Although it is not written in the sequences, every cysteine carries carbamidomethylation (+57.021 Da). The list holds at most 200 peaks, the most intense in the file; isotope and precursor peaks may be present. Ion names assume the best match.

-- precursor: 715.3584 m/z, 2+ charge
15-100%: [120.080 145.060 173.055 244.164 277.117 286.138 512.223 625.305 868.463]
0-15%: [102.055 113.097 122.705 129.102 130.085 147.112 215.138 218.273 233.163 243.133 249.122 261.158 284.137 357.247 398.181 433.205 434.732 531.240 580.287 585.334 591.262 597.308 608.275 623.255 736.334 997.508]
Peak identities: y1 = 147.112, y2 = 244.164, y3 = 357.247, y5 = 585.334, y7 = 868.463, y7++ = 434.732, y8 = 997.508, b1 = 173.055, b2 = 286.138, b3 = 433.205, y1-H2O = 129.102, y1-NH3 = 130.085, a1 = 145.060, internal-LF-CO = 233.163, internal-FE-CO = 249.122, internal-LF = 261.158, internal-FE = 277.117, internal-PW = 284.137, internal-PWN = 398.181, internal-PWNN = 512.223, internal-PWNNL = 625.305, imm. E = 102.055, imm. F = 120.080
Candidates, best first:
- [+43.0058]-ELFEPWNNLPK 0.90
PTMs: carbamylation on the N-terminus; Formula: C67H96N16O19; Calculated monoisotopic mass: 1428.7038 Da; Precursor error: -1.1 ppm; Bond coverage: 8 of 10; Protein: DNA dC->dU-editing enzyme APOBEC-3G (APOBEC3G, Q9HC16); Taxon: Homo sapiens

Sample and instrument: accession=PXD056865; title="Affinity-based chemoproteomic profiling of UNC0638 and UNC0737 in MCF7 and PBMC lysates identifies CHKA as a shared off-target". Organism(s): Homo sapiens. Recorded for this sample: strain: peripheral blood mononuclear cells; material: whole cell lysate; extract: affinity pull-down on immobilised UNC0965 (biotinylated UNC0638). Digestion was done with trypsin. The peptides were measured on Q Exactive. Peaks come from MaxQuant's processed lists, in which most multiply charged fragments are given as 1+.